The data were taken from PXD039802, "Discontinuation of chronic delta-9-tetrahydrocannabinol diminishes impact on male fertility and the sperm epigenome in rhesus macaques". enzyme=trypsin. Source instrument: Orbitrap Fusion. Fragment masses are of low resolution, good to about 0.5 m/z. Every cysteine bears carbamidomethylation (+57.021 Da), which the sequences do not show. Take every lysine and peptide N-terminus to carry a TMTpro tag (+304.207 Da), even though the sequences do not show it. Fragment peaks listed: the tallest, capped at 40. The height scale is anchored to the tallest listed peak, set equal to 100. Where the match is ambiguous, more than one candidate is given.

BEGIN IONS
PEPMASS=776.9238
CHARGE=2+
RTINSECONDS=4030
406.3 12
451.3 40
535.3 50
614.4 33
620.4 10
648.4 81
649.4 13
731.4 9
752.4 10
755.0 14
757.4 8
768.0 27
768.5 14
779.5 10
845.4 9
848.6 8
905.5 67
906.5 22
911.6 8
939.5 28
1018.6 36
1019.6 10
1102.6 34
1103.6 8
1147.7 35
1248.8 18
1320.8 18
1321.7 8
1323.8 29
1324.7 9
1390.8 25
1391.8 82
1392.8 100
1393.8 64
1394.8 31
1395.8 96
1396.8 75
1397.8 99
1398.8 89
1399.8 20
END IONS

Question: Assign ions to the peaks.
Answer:
y1	451.3
y2	614.4
y4	905.5
y5	1018.6
y6	1147.7
b1	406.3
b2	535.3
b3	648.4
b4	779.5
b5	939.5
b6	1102.6
y3-NH3	757.4
a3	620.4
prec-H2O^2	768.0
b3 13C	649.4
y4 13C	906.5
y5 13C	1019.6
b6 13C	1103.6

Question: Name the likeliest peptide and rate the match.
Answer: TEIMCYK (confident, 99%)

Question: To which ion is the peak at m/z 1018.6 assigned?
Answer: The ion y5 gives the peak at m/z 1018.6; it corresponds to the last 5 residues (IMCYK), charge 1+.